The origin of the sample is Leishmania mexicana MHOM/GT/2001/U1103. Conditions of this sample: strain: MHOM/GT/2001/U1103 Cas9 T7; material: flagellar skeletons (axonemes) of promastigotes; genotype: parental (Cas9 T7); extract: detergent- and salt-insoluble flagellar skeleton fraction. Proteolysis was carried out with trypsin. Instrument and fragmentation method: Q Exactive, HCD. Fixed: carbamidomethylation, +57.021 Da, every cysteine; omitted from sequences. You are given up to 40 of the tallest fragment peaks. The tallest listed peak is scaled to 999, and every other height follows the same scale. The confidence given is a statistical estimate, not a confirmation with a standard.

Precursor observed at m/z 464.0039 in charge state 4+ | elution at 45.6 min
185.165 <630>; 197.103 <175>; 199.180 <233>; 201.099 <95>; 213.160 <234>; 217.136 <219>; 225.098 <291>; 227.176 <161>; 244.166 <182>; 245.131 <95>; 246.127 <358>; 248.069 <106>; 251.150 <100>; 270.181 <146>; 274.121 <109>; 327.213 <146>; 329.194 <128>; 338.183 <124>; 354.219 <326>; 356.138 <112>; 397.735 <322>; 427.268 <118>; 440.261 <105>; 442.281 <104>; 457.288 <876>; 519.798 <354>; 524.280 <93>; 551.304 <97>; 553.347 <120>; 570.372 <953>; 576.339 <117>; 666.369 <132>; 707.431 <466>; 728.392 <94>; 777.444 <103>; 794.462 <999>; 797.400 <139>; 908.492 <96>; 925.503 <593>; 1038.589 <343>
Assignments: 794.462 = y7 | 570.372 = y5 | 457.288 = y4 | 185.165 = a2 | 925.503 = y8 | 707.431 = y6 | 246.127 = int. CI-CO | 519.798 = y9²⁺ | 1038.589 = y9 | 354.219 = y6²⁺ | 397.735 = y7²⁺ | 225.098 = int. SH | 213.160 = b2 | 199.180 = int. IL-CO | 217.136 = int. LM-CO | 244.166 = y2 | 197.103 = int. SH-CO | 227.176 = int. IL | 270.181 = b3 | 327.213 = int. LGR | 797.400 = b9-H2O | 338.183 = int. SHL | 553.347 = y5-NH3 | 576.339 = y10²⁺ | 356.138 = int. MSH | 274.121 = int. CI | 248.069 = int. SC | 440.261 = y4-NH3 | 251.150 = int. HL | 245.131 = int. LM | 524.280 = b7-H2O
Proposed sequence: VLGAGGSCILMSHLGRPK
Probability correct: 99%
Elemental formula: C79H137N25O22S2
Mass error: +2.9 ppm
Matched intensity: 91%
Measured neutral mass: 1851.986 Da